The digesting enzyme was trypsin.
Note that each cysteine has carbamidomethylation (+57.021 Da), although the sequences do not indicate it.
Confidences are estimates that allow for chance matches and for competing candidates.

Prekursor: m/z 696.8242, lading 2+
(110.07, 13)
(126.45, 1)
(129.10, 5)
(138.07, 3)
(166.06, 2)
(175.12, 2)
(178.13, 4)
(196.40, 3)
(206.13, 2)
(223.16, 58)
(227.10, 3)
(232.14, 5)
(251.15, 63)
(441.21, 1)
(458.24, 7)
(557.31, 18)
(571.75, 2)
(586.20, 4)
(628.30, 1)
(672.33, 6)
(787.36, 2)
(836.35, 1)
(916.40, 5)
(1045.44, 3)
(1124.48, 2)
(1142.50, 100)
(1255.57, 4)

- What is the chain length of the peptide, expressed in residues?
  The peptide has 12 residues.

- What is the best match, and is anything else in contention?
  1. HLPEEDDVPEGR - 0.99

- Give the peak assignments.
  - y1+, 175.12
- y2+, 232.14
- y4+, 458.24
- y5+, 557.31
- y6+, 672.33
- y7+, 787.36
- y8+, 916.40
- y9+, 1045.44
- y10+, 1142.50
- y10++, 571.75
- y11+, 1255.57
- y11++, 628.30
- b2+, 251.15
- b7+, 836.35
- y4-NH3+, 441.21
- y10-H2O+, 1124.48
- a2+, 223.16
- PE internal, 227.10
- PEEDD internal, 586.20

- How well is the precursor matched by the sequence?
  Error in ppm: +1.5 (calculated m/z 696.8231).

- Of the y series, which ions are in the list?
  y1, y2, y4, y5, y6, y7, y8, y9, y10 and y11.